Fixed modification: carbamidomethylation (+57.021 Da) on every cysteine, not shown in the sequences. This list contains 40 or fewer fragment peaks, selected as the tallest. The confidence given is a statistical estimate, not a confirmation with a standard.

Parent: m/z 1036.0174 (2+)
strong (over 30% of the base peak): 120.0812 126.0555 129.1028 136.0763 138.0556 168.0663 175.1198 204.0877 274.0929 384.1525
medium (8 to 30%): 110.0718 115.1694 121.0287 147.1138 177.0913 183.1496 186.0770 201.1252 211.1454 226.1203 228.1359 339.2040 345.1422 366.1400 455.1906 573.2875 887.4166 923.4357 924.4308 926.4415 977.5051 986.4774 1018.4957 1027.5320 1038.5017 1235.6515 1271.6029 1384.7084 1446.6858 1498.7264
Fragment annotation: 345.1422 y3-H2O, 573.2875 y5, 887.4166 b8, 986.4774 b9, 1271.6029 b12, 1384.7084 b13, 1498.7264 b14
Best candidate: KANDITDEVLDGLNPIQTD
Conf.: strong
Modifications: none
Calculated mass: 2070.0117 Da
Precursor mass error: +4.1 ppm
Explained intensity: 11%
Protein: Laminin subunit alpha-3 (LAMA3, Q16787)
Protein positions: 2294-2312
Protein's organism: Homo sapiens

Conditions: This sample is of Homo sapiens origin. The sample: material: integrin adhesion complexes from keratinocytes; time: 72 h culture; extract: DTBP-crosslinked integrin adhesion complex isolation, in-gel trypsin digestion. Enzyme used for proteolysis: trypsin. The measurements were made on Q Exactive HF.